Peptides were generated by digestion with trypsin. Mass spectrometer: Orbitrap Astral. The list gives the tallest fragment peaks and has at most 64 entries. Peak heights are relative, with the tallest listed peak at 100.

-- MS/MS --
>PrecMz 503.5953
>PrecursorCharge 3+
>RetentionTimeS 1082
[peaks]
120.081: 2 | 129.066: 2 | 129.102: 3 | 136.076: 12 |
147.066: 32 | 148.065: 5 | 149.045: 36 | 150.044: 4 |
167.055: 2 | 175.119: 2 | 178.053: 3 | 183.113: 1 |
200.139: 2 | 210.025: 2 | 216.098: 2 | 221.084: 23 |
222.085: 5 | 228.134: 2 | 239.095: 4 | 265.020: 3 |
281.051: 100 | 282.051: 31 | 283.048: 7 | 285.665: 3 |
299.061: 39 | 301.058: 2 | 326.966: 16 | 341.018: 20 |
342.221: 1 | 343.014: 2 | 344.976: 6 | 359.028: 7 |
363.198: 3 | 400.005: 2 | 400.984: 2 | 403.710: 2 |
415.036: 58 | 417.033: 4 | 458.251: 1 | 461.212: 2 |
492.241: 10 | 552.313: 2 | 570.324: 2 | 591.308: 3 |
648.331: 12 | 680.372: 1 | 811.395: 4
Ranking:
1) QVLTQQYGVESTR (probable)
Modifications: none
Formula: C64H105N19O23
Theoretical neutral mass: 1507.7631 Da
Precursor error: +0.7 ppm
Intensity explained: 11%
Cleavages seen: 8 of 12
Order not shown by the fragments: Q1-V2, L3-Q5, S11-T12
Peak assignments:
136.076 imm Y
175.119 y(1)
200.139 a(2)
228.134 b(2)
363.198 y(3)
492.241 y(4)
552.313 b(5)-H2O
570.324 b(5)
591.308 y(5)
648.331 y(6)
680.372 b(6)-H2O
811.395 y(7)